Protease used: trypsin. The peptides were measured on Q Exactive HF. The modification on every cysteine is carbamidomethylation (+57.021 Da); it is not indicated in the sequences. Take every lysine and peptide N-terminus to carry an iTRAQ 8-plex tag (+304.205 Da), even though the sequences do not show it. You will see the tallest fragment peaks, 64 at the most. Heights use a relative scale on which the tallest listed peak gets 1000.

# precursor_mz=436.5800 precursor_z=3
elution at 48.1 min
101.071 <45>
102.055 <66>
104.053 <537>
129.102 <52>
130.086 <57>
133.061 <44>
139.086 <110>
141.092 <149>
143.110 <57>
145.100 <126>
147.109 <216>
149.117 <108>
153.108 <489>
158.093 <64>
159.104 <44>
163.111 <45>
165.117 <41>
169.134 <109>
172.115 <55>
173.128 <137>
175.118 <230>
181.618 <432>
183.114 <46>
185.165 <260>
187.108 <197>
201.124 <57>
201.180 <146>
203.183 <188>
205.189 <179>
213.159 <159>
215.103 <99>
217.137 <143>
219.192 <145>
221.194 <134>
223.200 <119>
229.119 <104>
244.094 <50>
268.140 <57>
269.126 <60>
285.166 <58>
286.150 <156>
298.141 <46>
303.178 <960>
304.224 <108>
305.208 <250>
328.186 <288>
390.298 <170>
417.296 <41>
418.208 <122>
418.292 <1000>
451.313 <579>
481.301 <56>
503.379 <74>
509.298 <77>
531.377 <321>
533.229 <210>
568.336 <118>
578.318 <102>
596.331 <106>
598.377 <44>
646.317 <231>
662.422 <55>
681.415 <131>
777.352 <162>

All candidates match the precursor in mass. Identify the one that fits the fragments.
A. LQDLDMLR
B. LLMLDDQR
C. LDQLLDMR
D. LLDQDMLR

Choice B, LLMLDDQR. A count of matched b and y ions gives 2 for A, 9 for B, 2 for C and 4 for D.

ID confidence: 0.99
Marked peaks:
- imm Q, 101.071
- imm M, 104.053
- y1-NH3, 158.093
- y1, 175.118
- y2-H2O, 285.166
- y2-NH3, 286.150
- y2, 303.178
- a1, 390.298
- y3, 418.208
- b1, 418.292
- a2, 503.379
- b2, 531.377
- y4, 533.229
- y5, 646.317
- b3, 662.422
- y6, 777.352